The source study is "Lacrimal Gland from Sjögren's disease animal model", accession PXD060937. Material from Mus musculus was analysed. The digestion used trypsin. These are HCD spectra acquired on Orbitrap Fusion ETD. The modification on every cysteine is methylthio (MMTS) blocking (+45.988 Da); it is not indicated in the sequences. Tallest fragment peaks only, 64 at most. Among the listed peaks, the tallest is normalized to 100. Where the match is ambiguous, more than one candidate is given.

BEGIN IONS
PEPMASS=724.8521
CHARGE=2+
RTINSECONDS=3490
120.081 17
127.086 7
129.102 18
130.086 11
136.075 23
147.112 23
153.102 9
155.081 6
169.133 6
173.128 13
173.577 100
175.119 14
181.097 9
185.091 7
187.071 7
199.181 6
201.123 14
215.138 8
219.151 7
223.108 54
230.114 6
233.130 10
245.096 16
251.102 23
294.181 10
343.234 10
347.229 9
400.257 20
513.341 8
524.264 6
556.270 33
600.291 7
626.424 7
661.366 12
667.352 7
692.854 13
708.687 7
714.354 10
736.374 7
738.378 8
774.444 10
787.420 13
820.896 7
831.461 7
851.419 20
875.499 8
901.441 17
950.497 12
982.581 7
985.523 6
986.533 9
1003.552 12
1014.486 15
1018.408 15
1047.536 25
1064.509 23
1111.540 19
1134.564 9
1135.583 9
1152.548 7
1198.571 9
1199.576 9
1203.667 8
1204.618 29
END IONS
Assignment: PM(ox)SMDNMLLGPVK, 65% or P(ox)MSMDNMLLGPVK, 35%
The fragments leave the site open.
Protein: H-2 class II histocompatibility antigen gamma chain (Cd74, P04441)
Observed mass: 1447.690 Da
Fragment matches (first sequence): 129.102 = y1-H2O, 130.086 = y1-NH3, 147.112 = y1, 181.097 = b2-CH4SO, 245.096 = b2, 343.234 = y3, 400.257 = y4, 513.341 = y5, 626.424 = y6, 692.854 = prec-CH4SO²⁺, 986.533 = y9, 1204.618 = y11